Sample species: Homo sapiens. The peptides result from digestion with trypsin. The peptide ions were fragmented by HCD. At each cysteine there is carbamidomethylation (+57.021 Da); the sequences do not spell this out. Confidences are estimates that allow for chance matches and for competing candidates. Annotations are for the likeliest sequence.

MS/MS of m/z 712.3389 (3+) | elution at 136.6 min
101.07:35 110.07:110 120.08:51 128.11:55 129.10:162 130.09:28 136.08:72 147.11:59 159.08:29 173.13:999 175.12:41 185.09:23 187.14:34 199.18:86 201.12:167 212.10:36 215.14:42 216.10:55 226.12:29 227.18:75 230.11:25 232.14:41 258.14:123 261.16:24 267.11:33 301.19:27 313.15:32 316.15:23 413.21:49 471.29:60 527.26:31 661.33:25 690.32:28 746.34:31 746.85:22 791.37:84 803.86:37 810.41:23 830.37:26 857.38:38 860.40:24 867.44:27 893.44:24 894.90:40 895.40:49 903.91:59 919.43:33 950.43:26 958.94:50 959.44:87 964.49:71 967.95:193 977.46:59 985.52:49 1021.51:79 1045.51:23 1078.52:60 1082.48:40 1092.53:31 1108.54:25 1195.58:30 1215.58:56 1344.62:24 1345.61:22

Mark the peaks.
147.11 is y(1), 413.21 is y(3), 527.26 is y(4), 690.32 is y(5), 791.37 is y(6), 977.46 is y(8), 1078.52 is y(9), 1215.58 is y(10), 746.34 is y(12)^2, 803.86 is y(13)^2, 860.40 is y(14)^2, 903.91 is y(15)^2, 967.95 is y(17)^2, 201.12 is b(2), 258.14 is b(3), 129.10 is y(1)-H2O, 130.09 is y(1)-NH3, 895.40 is y(15)-NH3^2, 958.94 is y(17)-H2O^2, 173.13 is a(2), 159.08 is int(AS), 216.10 is int(GAS), 267.11 is int(EH), 316.15 is int(SID), 110.07 is immonium H, 120.08 is immonium F, 136.08 is immonium Y, 959.44 is y(17)-H2O^2 M+1

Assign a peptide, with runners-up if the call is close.
SIGASIDFEHTSVTYNHEK [99%]